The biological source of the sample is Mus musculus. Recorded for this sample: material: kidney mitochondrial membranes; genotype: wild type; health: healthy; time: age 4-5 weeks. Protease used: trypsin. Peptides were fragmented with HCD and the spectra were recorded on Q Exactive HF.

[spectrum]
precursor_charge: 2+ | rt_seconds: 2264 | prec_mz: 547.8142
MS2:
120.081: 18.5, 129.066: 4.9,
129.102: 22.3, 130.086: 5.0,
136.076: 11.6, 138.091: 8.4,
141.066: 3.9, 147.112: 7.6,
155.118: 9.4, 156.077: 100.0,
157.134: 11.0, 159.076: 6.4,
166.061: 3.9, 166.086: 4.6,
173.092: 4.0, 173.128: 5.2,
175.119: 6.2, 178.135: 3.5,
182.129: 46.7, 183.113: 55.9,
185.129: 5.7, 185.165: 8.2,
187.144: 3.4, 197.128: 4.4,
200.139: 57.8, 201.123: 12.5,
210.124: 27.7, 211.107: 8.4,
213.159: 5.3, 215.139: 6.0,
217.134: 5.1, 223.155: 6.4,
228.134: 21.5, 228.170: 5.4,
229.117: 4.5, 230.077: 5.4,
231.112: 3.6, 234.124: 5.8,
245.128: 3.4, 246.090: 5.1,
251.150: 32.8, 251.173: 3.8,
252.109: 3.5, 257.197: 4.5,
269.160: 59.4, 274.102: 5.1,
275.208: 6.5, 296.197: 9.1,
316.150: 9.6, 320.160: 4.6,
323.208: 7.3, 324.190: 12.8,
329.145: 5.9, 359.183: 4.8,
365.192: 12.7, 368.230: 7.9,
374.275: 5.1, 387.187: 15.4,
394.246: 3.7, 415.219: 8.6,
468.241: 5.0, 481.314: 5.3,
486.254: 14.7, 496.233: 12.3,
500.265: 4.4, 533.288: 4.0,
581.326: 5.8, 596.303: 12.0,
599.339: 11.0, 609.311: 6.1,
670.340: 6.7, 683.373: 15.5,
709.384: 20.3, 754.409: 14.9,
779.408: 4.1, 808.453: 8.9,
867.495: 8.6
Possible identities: {"QVIASDLVLH": 0.99}
Mods: none | Molecular formula: C49H83N13O15 | Monoisotopic mass: 1093.6132 Da | Precursor error: +0.6 ppm | Bonds covered: 7 of 9 | Source protein: Low-density lipoprotein receptor-related protein 2 (Lrp2, A2ARV4) | Location: 1635-1644 | Taxon: Mus musculus | Termini: one end was not made by the enzyme | Order not fixed by the main ion series: Q1-V2, S5-D6
Fragment assignments:
| m/z | ion |
|---|---|
| 141.066 | int AS-H2O |
| 156.077 | y1 |
| 157.134 | int IA-CO |
| 159.076 | int AS |
| 185.129 | int IA |
| 185.165 | int VI-CO |
| 200.139 | a2 |
| 201.123 | int DL-CO |
| 210.124 | b2-H2O |
| 211.107 | b2-NH3 |
| 213.159 | int VI |
| 228.134 | b2 |
| 229.117 | int DL |
| 251.150 | y2-H2O |
| 269.160 | y2 |
| 274.102 | int ASD |
| 316.150 | int SDL |
| 323.208 | b3-H2O |
| 324.190 | b3-NH3 |
| 368.230 | y3 |
| 387.187 | int IASD |
| 394.246 | b4-H2O |
| 415.219 | int SDLV |
| 481.314 | y4 |
| 596.303 | b6-H2O |
| 683.373 | y6 |
| 709.384 | b7-H2O |
| 754.409 | y7 |
| 808.453 | b8-H2O |
| 867.495 | y8 |